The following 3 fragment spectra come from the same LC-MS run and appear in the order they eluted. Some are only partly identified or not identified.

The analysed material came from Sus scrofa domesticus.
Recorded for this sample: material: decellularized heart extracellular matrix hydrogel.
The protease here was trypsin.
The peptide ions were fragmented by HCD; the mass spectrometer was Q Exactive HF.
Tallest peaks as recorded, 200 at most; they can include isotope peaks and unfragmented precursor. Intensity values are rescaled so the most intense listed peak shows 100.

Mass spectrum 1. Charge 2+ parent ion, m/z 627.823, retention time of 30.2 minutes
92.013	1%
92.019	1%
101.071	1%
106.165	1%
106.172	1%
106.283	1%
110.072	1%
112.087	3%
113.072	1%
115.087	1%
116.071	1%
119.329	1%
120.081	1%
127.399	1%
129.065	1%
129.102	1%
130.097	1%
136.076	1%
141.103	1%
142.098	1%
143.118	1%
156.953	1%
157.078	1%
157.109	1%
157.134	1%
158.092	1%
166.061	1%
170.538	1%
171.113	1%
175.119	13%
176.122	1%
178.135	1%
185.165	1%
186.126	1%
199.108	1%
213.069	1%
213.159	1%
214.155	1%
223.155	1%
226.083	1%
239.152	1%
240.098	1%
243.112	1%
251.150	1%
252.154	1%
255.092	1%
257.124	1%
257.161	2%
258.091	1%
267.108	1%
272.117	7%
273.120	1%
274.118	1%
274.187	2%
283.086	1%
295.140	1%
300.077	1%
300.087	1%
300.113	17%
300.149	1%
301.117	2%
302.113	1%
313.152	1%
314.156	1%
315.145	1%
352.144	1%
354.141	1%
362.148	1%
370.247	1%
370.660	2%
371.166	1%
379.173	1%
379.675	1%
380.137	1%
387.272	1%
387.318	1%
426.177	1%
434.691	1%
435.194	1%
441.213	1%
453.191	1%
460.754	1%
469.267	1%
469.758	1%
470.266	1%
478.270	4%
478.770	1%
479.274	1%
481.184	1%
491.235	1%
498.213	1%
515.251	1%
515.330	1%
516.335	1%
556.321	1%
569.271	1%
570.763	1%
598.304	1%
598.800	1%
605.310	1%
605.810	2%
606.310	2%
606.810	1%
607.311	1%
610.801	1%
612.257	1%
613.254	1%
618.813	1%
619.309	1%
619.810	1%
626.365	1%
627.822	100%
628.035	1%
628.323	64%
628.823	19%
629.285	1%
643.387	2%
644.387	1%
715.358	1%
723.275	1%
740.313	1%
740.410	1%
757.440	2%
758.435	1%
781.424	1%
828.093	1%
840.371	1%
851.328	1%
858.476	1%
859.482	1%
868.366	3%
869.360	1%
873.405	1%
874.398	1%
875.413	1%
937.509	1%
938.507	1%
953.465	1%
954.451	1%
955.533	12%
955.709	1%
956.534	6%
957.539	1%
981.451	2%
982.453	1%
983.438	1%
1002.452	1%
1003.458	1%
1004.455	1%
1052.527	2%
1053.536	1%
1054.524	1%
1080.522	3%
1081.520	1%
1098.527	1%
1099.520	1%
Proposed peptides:
- C(pyrocam)RPTNQQIVR 0.75
Interpreted peaks:
| m/z | ion |
|---|---|
| 101.071 | imm. Q |
| 112.087 | imm. R-NH3 |
| 157.109 | y1-H2O |
| 158.092 | y1-NH3 |
| 171.113 | int(PT-CO) |
| 175.119 | y1 |
| 176.122 | y1 iso1 |
| 185.165 | int(IV-CO) |
| 199.108 | int(PT) |
| 213.159 | int(IV) |
| 257.124 | int(QQ) |
| 257.161 | y2-NH3 |
| 272.117 | a2 |
| 273.120 | a2 iso1 |
| 274.187 | y2 |
| 283.086 | b2-NH3 |
| 295.140 | int(PTN-H2O) |
| 300.113 | b2 |
| 301.117 | b2 iso1 |
| 313.152 | int(PTN) |
| 314.156 | int(PTN) iso1 |
| 362.148 | b6-NH3²⁺ |
| 370.247 | y3-NH3 |
| 370.660 | b6²⁺ |
| 371.166 | int(NQQ) |
| 380.137 | b3-NH3 |
| 387.272 | y3 |
| 426.177 | b7-NH3²⁺ |
| 434.691 | b7²⁺ |
| 441.213 | int(PTNQ) |
| 469.267 | y8-H2O²⁺ |
| 469.758 | y8-NH3²⁺ |
| 478.270 | y8²⁺ |
| 478.770 | y8²⁺ iso1 |
| 479.274 | y8²⁺ iso2 |
| 481.184 | b4-NH3 |
| 491.235 | b8²⁺ |
| 498.213 | b4 |
| 515.330 | y4 |
| 516.335 | y4 iso1 |
| 556.321 | y9²⁺ |
| 569.271 | int(PTNQQ) |
| 612.257 | b5 |
| 618.813 | precursor-H2O²⁺ |
| 619.309 | precursor-NH3²⁺ |
| 619.810 | precursor-NH3²⁺ iso1 |
| 627.822 | precursor²⁺ |
| 628.323 | precursor²⁺ iso1 |
| 628.823 | precursor²⁺ iso2 |
| 643.387 | y5 |
| 644.387 | y5 iso1 |
| 740.313 | b6 |
| 740.410 | y6-NH3 |
| 757.440 | y6 |
| 858.476 | y7 |
| 859.482 | y7 iso1 |
| 868.366 | b7 |
| 938.507 | y8-NH3 |
| 953.465 | a8 |
| 955.533 | y8 |
| 956.534 | y8 iso1 |
| 957.539 | y8 iso2 |
| 981.451 | b8 |
| 982.453 | b8 iso1 |
| 1052.527 | a9 |
| 1053.536 | a9 iso1 |
| 1080.522 | b9 |
| 1081.520 | b9 iso1 |

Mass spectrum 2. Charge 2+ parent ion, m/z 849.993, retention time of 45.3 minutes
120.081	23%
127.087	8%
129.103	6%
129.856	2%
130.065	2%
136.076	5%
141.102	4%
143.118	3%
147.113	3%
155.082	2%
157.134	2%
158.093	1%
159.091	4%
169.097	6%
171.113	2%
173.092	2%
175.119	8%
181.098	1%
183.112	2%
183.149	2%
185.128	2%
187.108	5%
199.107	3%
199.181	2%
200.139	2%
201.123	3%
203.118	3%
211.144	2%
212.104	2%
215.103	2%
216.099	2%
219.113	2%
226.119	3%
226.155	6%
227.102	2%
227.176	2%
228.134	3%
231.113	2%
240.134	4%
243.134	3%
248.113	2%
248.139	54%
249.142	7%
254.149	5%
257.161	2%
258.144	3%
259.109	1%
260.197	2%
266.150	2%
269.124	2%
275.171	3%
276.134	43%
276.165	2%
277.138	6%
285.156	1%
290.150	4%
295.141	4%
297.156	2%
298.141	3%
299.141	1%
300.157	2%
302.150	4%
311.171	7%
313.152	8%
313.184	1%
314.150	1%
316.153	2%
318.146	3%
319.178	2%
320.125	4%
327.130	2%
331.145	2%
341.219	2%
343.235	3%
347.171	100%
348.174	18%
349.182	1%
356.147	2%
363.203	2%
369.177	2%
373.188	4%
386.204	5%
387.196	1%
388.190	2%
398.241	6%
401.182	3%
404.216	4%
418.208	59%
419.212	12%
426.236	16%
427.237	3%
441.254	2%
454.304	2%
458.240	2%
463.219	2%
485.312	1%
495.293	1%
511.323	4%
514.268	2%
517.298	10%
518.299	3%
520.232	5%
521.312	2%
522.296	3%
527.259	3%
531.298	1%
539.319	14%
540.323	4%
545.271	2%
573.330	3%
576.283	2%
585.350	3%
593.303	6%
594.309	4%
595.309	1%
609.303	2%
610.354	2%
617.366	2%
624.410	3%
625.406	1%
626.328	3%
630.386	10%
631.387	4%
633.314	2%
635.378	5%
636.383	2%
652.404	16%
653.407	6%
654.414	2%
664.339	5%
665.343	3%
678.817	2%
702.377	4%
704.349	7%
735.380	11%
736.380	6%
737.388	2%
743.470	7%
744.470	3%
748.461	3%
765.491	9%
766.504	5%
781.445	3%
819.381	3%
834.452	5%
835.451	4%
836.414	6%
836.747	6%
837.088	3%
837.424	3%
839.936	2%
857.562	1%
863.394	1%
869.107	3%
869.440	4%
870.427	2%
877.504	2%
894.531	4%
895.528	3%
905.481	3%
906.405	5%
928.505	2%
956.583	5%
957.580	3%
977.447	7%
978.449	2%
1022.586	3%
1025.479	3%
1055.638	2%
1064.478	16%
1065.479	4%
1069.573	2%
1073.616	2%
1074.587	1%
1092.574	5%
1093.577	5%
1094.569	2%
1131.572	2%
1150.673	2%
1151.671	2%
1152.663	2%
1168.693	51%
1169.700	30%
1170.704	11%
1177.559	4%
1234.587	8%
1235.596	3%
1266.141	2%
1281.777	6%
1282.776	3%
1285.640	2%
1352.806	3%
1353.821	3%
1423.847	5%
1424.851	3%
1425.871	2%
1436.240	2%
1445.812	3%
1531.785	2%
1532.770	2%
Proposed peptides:
- (cam)-AFAAIPTNILLLEQK 0.75
Interpreted peaks:
| m/z | ion |
|---|---|
| 120.081 | imm. F |
| 129.103 | y1-H2O |
| 147.113 | y1 |
| 157.134 | int(AI-CO) |
| 171.113 | int(PT-CO) |
| 181.098 | int(PT-H2O) |
| 183.149 | int(IP-CO) |
| 185.128 | int(AI) |
| 199.107 | int(PT) |
| 199.181 | int(IL-CO) |
| 200.139 | int(NI-CO) |
| 211.144 | int(IP) |
| 216.099 | int(TN) |
| 219.113 | int(FA) |
| 227.176 | int(IL) |
| 228.134 | int(NI) |
| 243.134 | int(LE) |
| 248.139 | a2 |
| 249.142 | a2 iso1 |
| 257.161 | y2-H2O |
| 258.144 | y2-NH3 |
| 275.171 | y2 |
| 276.134 | b2 |
| 277.138 | b2 iso1 |
| 290.150 | int(FAA) |
| 295.141 | int(PTN-H2O) |
| 313.152 | int(PTN) |
| 319.178 | a3 |
| 341.219 | int(NIL) |
| 347.171 | b3 |
| 348.174 | b3 iso1 |
| 386.204 | y3-H2O |
| 404.216 | y3 |
| 418.208 | b4 |
| 419.212 | b4 iso1 |
| 426.236 | int(IPTN) |
| 427.237 | int(IPTN) iso1 |
| 454.304 | int(NILL) |
| 517.298 | y4 |
| 518.299 | y4 iso1 |
| 531.298 | b5 |
| 539.319 | int(PTNIL) |
| 540.323 | int(PTNIL) iso1 |
| 630.386 | y5 |
| 631.387 | y5 iso1 |
| 652.404 | int(PTNILL) |
| 653.407 | int(PTNILL) iso1 |
| 654.414 | int(PTNILL) iso2 |
| 743.470 | y6 |
| 744.470 | y6 iso1 |
| 1150.673 | y10-H2O |
| 1151.671 | y10-H2O iso1 |
| 1168.693 | y10 |
| 1169.700 | y10 iso1 |
| 1170.704 | y10 iso2 |
| 1281.777 | y11 |
| 1282.776 | y11 iso1 |
| 1352.806 | y12 |
| 1423.847 | y13 |
| 1424.851 | y13 iso1 |

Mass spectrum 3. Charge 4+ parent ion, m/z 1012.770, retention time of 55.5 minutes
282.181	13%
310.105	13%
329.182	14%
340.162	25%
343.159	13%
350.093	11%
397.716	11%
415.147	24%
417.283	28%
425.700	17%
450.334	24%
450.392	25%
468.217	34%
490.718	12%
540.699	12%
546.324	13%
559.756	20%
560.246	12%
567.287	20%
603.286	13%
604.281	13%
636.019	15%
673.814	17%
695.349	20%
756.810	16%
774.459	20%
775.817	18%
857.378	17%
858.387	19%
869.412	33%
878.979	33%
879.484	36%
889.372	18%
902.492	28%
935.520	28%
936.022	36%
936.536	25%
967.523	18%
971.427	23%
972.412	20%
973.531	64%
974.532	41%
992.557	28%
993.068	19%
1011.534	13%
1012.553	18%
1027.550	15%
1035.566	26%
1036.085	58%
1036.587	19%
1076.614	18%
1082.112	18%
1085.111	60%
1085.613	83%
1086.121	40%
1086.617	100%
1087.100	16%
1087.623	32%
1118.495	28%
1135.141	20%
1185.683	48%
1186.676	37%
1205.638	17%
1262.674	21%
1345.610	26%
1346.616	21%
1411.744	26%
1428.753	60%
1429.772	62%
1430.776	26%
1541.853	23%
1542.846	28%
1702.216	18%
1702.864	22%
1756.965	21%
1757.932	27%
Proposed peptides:
- NLPGGQQSSSQNFSEDTVVSILNTINEVIAENLEAAKK selected as M+3 0.90
Order not shown by the fragments: N1-Q6, S10-F13, S14-V18, S20-I21, N23-T24, N26-E27, E31-L33, A35-K38
Interpreted peaks:
| m/z | ion |
|---|---|
| 329.182 | int(LNT) |
| 340.162 | int(PGGQ) |
| 343.159 | int(NEV) |
| 417.283 | y4 |
| 468.217 | int(PGGQQ) |
| 546.324 | y5 |
| 567.287 | b6 |
| 695.349 | b7 |
| 869.412 | b9 |
| 878.979 | y16²⁺ |
| 879.484 | y16²⁺ iso1 |
| 902.492 | y8 |
| 935.520 | y17²⁺ |
| 936.022 | y17²⁺ iso1 |
| 973.531 | y9 |
| 974.532 | y9 iso1 |
| 1035.566 | y19²⁺ |
| 1085.111 | y20²⁺ |
| 1085.613 | y20²⁺ iso1 |
| 1086.121 | y20²⁺ iso2 |
| 1086.617 | y10 |
| 1087.623 | y10 iso1 |
| 1185.683 | y11 |
| 1186.676 | y11 iso1 |
| 1345.610 | b13 |
| 1346.616 | b13 iso1 |
| 1411.744 | y13-NH3 |
| 1428.753 | y13 |
| 1541.853 | y14 |
| 1542.846 | y14 iso1 |
| 1756.965 | y16 |